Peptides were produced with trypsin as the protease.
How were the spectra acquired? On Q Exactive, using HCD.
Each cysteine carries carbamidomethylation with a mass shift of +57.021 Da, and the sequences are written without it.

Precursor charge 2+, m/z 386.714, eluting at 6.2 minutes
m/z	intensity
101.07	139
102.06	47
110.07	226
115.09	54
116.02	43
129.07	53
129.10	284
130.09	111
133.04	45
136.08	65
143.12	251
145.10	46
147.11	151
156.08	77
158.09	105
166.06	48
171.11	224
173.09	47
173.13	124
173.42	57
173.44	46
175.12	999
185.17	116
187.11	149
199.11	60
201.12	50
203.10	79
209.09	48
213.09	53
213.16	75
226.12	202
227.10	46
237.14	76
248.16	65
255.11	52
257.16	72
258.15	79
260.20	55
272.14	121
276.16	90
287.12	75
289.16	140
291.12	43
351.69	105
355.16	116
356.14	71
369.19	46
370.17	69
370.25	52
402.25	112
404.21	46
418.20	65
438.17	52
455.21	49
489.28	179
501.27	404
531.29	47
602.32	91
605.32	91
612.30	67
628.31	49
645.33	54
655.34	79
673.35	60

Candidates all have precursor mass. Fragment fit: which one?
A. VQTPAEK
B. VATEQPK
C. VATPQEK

Option C.

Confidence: near certain
Assigned peaks: {"501.27": "y4", "129.10": "y1-H2O", "143.12": "a2", "171.11": "b2", "147.11": "y1", "101.07": "imm. Q", "355.16": "internal PQE", "130.09": "y1-NH3", "602.32": "y5", "276.16": "y2", "258.15": "y2-H2O", "655.34": "y6-H2O", "673.35": "y6", "102.06": "imm. E", "404.21": "y3"}